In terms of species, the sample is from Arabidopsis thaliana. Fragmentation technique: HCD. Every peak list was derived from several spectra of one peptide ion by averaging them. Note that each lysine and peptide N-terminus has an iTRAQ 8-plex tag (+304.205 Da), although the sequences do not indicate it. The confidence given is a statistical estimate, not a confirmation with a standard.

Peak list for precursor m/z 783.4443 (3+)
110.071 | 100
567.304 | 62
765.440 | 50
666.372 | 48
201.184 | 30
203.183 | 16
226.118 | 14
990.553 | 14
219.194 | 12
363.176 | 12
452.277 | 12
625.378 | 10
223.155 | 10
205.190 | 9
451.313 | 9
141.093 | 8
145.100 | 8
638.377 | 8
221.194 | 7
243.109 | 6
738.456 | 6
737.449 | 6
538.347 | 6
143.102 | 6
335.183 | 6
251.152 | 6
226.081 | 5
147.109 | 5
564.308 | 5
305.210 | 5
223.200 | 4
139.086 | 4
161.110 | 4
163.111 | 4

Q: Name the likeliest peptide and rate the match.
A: FDVVPQHIQNQLSSK, probability 0.99

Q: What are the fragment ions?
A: 110.07 (imm(H)) | 223.16 (internal HI-CO) | 226.12 (internal PQ) | 243.11 (internal QN) | 251.15 (internal HI) | 305.21 (cleaved tag) | 363.18 (internal PQH) | 451.31 (y1) | 452.28 (b1) | 538.35 (y2) | 564.31 (b7^2) | 567.30 (b2) | 625.38 (y3) | 638.38 (a3) | 666.37 (b3) | 737.45 (a4) | 738.46 (y4) | 765.44 (b4) | 990.55 (b6)